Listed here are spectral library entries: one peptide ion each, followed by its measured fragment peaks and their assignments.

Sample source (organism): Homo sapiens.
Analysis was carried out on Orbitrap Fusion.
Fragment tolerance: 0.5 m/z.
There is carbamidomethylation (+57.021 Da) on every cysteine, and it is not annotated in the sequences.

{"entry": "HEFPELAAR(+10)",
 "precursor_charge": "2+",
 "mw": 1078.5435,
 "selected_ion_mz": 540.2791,
 "peakList": [[110.11, 999], [111.07, 51], [120.08, 66, "imm F"], [122.13, 26], [129.08, 44], [136.04, 28], [137.06, 69], [138.03, 63], [155.10, 39], [159.07, 28], [167.02, 57], [176.06, 28], [185.15, 232, "y1"], [187.10, 30], [194.12, 71], [199.09, 27], [201.13, 28], [204.04, 26], [212.13, 26], [213.10, 28], [221.09, 112, "y4++"], [222.14, 46], [227.00, 64], [238.08, 43, "y2-H2O"], [239.09, 346, "a2"], [240.11, 42], [243.05, 31], [249.08, 234, "b2-H2O"], [250.09, 91], [256.17, 37, "y2"], [267.03, 647, "b2"], [268.04, 84], [280.10, 28], [327.15, 29, "y3"], [340.14, 73], [373.98, 33], [378.07, 35], [396.12, 380, "b3-H2O"], [397.09, 95, "b3-H2O iso1"], [411.22, 67], [414.12, 103, "b3"], [415.09, 30, "b3 iso1"], [440.24, 166, "y4"], [441.33, 28, "y4 iso1"], [459.19, 26], [522.34, 127], [531.47, 40], [569.28, 53, "y5"], [604.27, 56], [648.26, 54, "y6-H2O"], [665.37, 50], [666.35, 611, "y6"], [667.32, 224, "y6 iso1"], [668.46, 29], [795.33, 75, "y7-H2O"], [796.29, 33], [812.46, 59], [813.39, 772, "y7"], [814.35, 382, "y7 iso1"], [924.43, 62, "y8-H2O"], [925.39, 41], [941.43, 37], [942.44, 433, "y8"], [943.40, 287, "y8 iso1"]]}
Reliability: 99%

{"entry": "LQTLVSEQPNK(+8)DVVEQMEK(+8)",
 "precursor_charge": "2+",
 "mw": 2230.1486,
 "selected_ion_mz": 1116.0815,
 "peakList": [[215.13, 218], [242.14, 692, "b2"], [243.07, 191], [244.07, 250], [266.12, 225, "y2-H2O"], [284.18, 238, "y2"], [314.22, 244], [325.13, 509, "b3-H2O"], [343.19, 607, "b3"], [371.16, 219], [415.20, 339, "y3"], [438.25, 327, "b4-H2O"], [439.25, 184], [442.19, 384], [456.25, 257, "b4"], [460.12, 232], [513.25, 208], [526.27, 189, "y4-NH3"], [541.24, 188], [543.17, 326, "y4"], [555.34, 210, "b5"], [628.51, 353], [661.32, 192], [672.35, 379, "y5"], [673.37, 219, "y5 iso1"], [685.47, 200], [734.67, 172], [770.27, 199], [771.38, 347, "y6 or b7"], [772.38, 215], [790.41, 219], [838.72, 200], [839.57, 262], [870.42, 228, "y7"], [871.46, 196], [888.56, 213, "y15++"], [900.41, 172], [901.44, 198], [918.44, 227], [985.47, 232, "y8"], [995.77, 248, "y17++"], [1029.44, 174], [1051.74, 213], [1098.65, 271], [1099.57, 235], [1107.70, 369], [1158.49, 296], [1159.46, 480], [1160.45, 271], [1332.62, 999, "y11"], [1333.59, 657, "y11 iso1"], [1334.56, 270], [1369.59, 300], [1443.64, 279, "y12-NH3 or b13-NH3"], [1444.59, 216], [1461.66, 179], [1467.70, 179], [1468.64, 364], [1469.60, 217], [1539.67, 238], [1676.71, 514, "y14"], [1677.67, 498, "y14 iso1"], [1678.71, 179], [1776.71, 193]]}
Reliability: 99%

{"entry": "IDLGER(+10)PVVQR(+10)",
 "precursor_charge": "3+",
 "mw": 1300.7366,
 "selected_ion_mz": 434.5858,
 "peakList": [[120.06, 197], [122.14, 116], [136.10, 106], [137.10, 65], [141.12, 65], [157.08, 100, "y2++"], [159.06, 67], [167.08, 111, "y1-H2O"], [169.14, 67], [171.09, 68], [183.11, 315], [184.09, 85], [185.11, 616, "y1"], [187.13, 126], [197.12, 66], [201.17, 500, "a2"], [202.06, 70], [211.13, 121, "b2-H2O"], [215.10, 72], [228.19, 156], [229.11, 213, "b2"], [233.07, 70], [268.11, 70], [277.11, 78], [278.15, 95], [295.15, 172, "y2-H2O"], [296.17, 70], [311.16, 81], [313.11, 161, "y2"], [329.25, 68], [335.15, 65], [353.21, 79], [378.60, 81], [379.25, 65], [387.67, 206], [412.23, 89, "y3"], [426.25, 383], [427.32, 76], [466.23, 69], [480.66, 331, "y8++"], [481.27, 123], [528.46, 125, "y9-H2O++ or b5"], [537.26, 999, "y9++"], [537.96, 481], [539.35, 240], [581.23, 65], [585.61, 73], [586.40, 105], [594.90, 987, "y10++"], [595.99, 174], [608.37, 591, "y5"], [609.35, 151, "y5 iso1"], [640.34, 394], [641.41, 108], [733.37, 67], [736.33, 103], [737.33, 148], [738.37, 74], [754.39, 283], [755.35, 99], [756.40, 125], [761.39, 65], [942.47, 244], [943.38, 104]]}
Reliability: 99%

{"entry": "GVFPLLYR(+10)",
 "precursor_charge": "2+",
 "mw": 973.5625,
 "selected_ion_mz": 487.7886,
 "peakList": [[120.14, 999, "imm F"], [121.08, 70], [122.11, 10], [129.11, 329, "a2"], [130.09, 26], [133.14, 18], [136.14, 18], [137.15, 12], [155.06, 15], [157.04, 96, "b2"], [167.16, 23, "y1-H2O"], [183.19, 176], [184.13, 27], [185.13, 148, "y1"], [199.22, 14], [211.14, 146], [212.15, 16], [217.16, 50], [227.15, 13], [231.19, 22], [245.10, 34], [249.17, 26], [259.10, 31], [277.13, 21], [285.13, 14], [286.15, 13], [304.17, 16], [324.25, 67], [325.22, 13], [330.15, 62, "y2-H2O"], [336.31, 385, "y5++"], [348.19, 75, "y2"], [358.17, 14], [409.86, 29, "y6++"], [443.26, 53, "y3-H2O"], [444.30, 10], [459.32, 17], [460.29, 23], [461.26, 284, "y3"], [462.27, 51, "y3 iso1"], [471.26, 14], [478.90, 15], [556.30, 15], [573.44, 29], [574.35, 346, "y4"], [575.36, 76, "y4 iso1"], [608.38, 11], [653.37, 63, "y5-H2O"], [654.35, 16], [670.53, 67], [671.40, 839, "y5"], [672.39, 274, "y5 iso1"], [800.39, 27], [801.44, 11], [817.51, 13], [818.43, 177, "y6"], [819.42, 81, "y6 iso1"]]}
Reliability: 99%

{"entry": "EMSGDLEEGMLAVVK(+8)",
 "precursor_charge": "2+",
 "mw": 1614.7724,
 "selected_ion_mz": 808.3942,
 "peakList": [[136.10, 430], [137.07, 372], [143.13, 161], [155.09, 333, "y1"], [167.04, 355], [169.07, 223], [171.09, 212], [183.09, 161], [185.09, 999], [187.12, 200], [199.08, 241], [201.05, 264], [207.14, 178], [213.06, 164], [215.11, 240], [233.09, 830, "a2"], [235.11, 180], [243.15, 345], [244.11, 155], [254.11, 349, "y2"], [260.04, 823], [261.05, 372], [301.03, 151], [302.16, 263], [312.13, 175], [316.13, 174], [327.10, 156], [330.10, 278, "b3-H2O"], [341.09, 169], [353.17, 329, "y3"], [369.14, 150], [373.14, 335], [387.16, 203, "b4-H2O"], [413.11, 146], [424.27, 393, "y4"], [425.27, 145, "y4 iso1"], [427.24, 155], [444.13, 147], [456.19, 161], [484.20, 290], [499.27, 156], [502.14, 545, "b5-H2O"], [503.10, 197, "b5-H2O iso1"], [537.34, 222, "y5"], [601.27, 188], [613.26, 175], [631.30, 178], [725.43, 485, "y7"], [726.39, 271, "y7 iso1"], [854.47, 552, "y8"], [855.47, 349, "y8 iso1"], [862.40, 164], [903.38, 150], [965.45, 166, "y9-H2O"], [966.49, 145], [983.46, 559, "y9"], [984.44, 247, "y9 iso1"], [1096.54, 347, "y10"], [1097.54, 192, "y10 iso1"], [1211.59, 181, "y11"], [1268.60, 203, "y12"], [1355.60, 301, "y13"], [1356.55, 287, "y13 iso1"], [1357.52, 182]]}
Reliability: 99%